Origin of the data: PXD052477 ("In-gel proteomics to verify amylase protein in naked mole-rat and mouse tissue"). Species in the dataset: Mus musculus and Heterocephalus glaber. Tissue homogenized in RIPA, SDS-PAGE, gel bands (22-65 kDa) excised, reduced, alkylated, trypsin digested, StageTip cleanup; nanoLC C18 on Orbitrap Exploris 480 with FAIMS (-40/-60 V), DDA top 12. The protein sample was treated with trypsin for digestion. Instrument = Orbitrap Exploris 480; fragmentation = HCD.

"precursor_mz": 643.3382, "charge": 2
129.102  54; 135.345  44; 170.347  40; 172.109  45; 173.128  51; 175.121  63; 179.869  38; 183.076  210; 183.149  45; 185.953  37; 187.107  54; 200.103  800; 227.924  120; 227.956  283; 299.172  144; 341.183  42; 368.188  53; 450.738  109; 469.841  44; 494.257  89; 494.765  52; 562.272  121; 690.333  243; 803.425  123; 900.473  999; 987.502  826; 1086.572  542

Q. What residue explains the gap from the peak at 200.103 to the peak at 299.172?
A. The two peaks differ by 99.069; this matches valine (V), residue mass 99.068.

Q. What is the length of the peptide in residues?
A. Residues: 11.

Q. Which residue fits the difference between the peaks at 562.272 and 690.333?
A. A gap of 128.061 fits glutamine (Q), residue mass 128.059.

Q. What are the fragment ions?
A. y1 +R at 175.121, y4 +C[+57.0215]NI at 562.272, y5 +Q at 690.333, y6 +I at 803.425, y7 +P at 900.473, y7(2+) at 450.738, y8 +S at 987.502, y8(2+) at 494.257, y9 +V at 1086.572, b2 +AQ at 200.103, b3 +V at 299.172, b2-NH3 at 183.076, b4-H2O at 368.188, a2 at 172.109, internal VS at 187.107

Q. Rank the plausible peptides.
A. AQVSPIQC[+57.0215]NIR (99%)